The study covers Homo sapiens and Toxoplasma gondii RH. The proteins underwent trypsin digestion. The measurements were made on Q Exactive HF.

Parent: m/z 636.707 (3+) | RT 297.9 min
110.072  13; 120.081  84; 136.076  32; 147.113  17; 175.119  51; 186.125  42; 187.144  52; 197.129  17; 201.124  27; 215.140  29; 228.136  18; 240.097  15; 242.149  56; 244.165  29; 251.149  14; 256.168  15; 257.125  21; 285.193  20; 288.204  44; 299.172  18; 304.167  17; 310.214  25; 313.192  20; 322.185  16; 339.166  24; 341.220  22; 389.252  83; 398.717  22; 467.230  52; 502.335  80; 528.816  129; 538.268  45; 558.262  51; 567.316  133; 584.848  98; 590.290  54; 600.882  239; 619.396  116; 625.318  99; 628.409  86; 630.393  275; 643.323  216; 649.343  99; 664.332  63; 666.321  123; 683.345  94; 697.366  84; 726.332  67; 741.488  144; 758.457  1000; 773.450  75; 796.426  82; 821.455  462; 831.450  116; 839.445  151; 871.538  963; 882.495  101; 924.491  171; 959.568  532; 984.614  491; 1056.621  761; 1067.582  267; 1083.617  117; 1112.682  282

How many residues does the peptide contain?
Residue count: 19.

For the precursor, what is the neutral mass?
It is 1907.099 Da, since (m/z − 1.00728) × 3 gives that value.

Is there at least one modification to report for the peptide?
No, there is none to report.

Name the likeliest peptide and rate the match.
AGLAAGNAGLQLLQQLTIR, probability 0.99

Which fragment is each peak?
y6: 758.46
y7: 871.54
y8: 984.61
y9: 1112.68
y5: 630.39
b11: 924.49
b9-NH3: 666.32
b9: 683.35
y3: 389.25
b10: 796.43
y4: 502.34
b3: 242.15
internal LT-CO: 187.14
y1: 175.12
b7-NH3: 538.27
y2: 288.20
y3-H2O++: 186.13
internal LT: 215.14
internal QQ: 257.13
a4: 285.19
b4: 313.19
internal GLQ: 299.17
internal LT-H2O: 197.13
internal LAA: 256.17
Further peaks fit a co-eluting peptide: LHASSFPVFVSDALFLR [z=3] - b2 251.15, b3 322.19, y5 619.40, b6 643.32, y7 821.46, b8 839.45